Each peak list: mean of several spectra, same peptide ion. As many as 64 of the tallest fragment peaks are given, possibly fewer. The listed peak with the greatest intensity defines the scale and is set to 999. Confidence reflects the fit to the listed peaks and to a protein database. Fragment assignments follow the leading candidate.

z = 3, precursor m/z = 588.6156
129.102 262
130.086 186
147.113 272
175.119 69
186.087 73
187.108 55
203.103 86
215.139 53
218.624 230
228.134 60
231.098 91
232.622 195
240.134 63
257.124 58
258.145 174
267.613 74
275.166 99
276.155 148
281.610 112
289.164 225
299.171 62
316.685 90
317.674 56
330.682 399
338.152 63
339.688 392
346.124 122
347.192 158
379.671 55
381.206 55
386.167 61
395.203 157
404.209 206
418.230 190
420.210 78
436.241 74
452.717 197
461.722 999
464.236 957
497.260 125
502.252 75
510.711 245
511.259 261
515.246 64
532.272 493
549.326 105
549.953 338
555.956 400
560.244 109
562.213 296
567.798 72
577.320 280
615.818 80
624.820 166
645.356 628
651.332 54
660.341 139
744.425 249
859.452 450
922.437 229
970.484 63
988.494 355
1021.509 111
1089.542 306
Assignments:
* 147.11 = y1
* 276.16 = y2
* 347.19 = y3
* 418.23 = y4
* 532.27 = y5
* 645.36 = y6
* 744.43 = y7
* 859.45 = y8
* 988.49 = y9
* 1089.54 = y10
* 562.21 = b4
* 281.61 = b4^2+
* 338.15 = b5^2+
* 510.71 = b8^2+
* 560.24 = b9^2+
* 129.10 = y1-H2O
* 130.09 = y1-NH3
* 258.15 = y2-H2O
* 515.25 = y5-NH3
* 970.48 = y9-H2O
* 464.24 = b4-H3PO4
* 232.62 = b4-H3PO4^2+
* 577.32 = b5-H3PO4
* 289.16 = b5-H3PO4^2+
* 339.69 = b6-H3PO4^2+
* 379.67 = b6-H2O^2+
* 404.21 = b7-H3PO4^2+
* 922.44 = b8-H3PO4
* 461.72 = b8-H3PO4^2+
* 1021.51 = b9-H3PO4
* 511.26 = b9-H3PO4^2+
* 567.80 = b10-H3PO4^2+
* 624.82 = b11-H3PO4^2+
* 660.34 = b12-H3PO4^2+
* 555.96 = prec-H3PO4^3+
* 186.09 = internal NA
* 203.10 = internal TE-CO
* 215.14 = internal LT
* 228.13 = internal IN
* 231.10 = internal TE
* 257.12 = internal NAA
* 299.17 = internal INA
* 346.12 = internal TED
* 386.17 = internal NAAE
Sequence: S[+79.9663]RTHLTEDVINAAEK [60%] or SRT[+79.9663]HLTEDVINAAEK [40%]
The site of the modification is ambiguous.
Protein match: D-3-phosphoglycerate dehydrogenase (serA, P0A9T0)
Protein positions: 61-75
Species: Escherichia coli

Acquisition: Sample species: Escherichia coli. Fragmentation by HCD.